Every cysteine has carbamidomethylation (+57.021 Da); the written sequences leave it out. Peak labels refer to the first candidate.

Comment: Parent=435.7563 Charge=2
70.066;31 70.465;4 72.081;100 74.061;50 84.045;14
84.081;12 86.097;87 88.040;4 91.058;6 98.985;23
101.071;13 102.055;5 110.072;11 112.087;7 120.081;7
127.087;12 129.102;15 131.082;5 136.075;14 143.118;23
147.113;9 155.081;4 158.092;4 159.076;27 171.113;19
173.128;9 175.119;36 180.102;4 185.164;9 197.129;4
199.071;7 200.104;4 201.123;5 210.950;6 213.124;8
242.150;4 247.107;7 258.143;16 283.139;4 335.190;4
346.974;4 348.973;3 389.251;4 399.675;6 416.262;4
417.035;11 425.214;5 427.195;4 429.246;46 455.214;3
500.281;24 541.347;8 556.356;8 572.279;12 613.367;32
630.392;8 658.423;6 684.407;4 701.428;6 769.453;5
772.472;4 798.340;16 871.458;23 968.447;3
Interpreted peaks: 147.11 [y_1] | 429.25 [y_4] | 500.28 [y_5] | 613.37 [y_6] | 769.45 [y_8] | 159.08 [b_2] | 258.14 [b_3] | 129.10 [y_1-H2O] | 74.06 [a_1] | 131.08 [a_2] | 127.09 [PG-CO internal] | 155.08 [PG internal] | 283.14 [PGQ internal] | 70.07 [imm P] | 72.08 [imm V] | 84.05 [imm Q-NH3] | 84.08 [imm K-NH3] | 86.10 [imm L/I] | 101.07 [imm Q]
Top hit: TGVLAPGQK
Confidence in the match: confident, 99%
Modified residues: none; Chemical formula: C38H67N11O12; Calculated mass: 869.4971 Da; Mass error: +1.1 ppm; Intensity explained: 57%; Cleavages seen: 6 of 8; Precursor neutral mass: 869.498 Da

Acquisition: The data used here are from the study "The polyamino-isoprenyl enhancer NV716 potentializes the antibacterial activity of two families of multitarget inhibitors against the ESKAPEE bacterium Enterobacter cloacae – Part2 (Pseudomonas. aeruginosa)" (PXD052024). Sample species: Pseudomonas aeruginosa BWHPSA046. Recorded for this sample: strain: PAO1; material: total cell lysate; extract: streptavidin enrichment of desthiobiotin-clicked proteins. Digested with trypsin. The mass spectrometer was Q Exactive Plus. Multiply charged fragments may be listed at their singly charged m/z, since the data were charge-deconvoluted.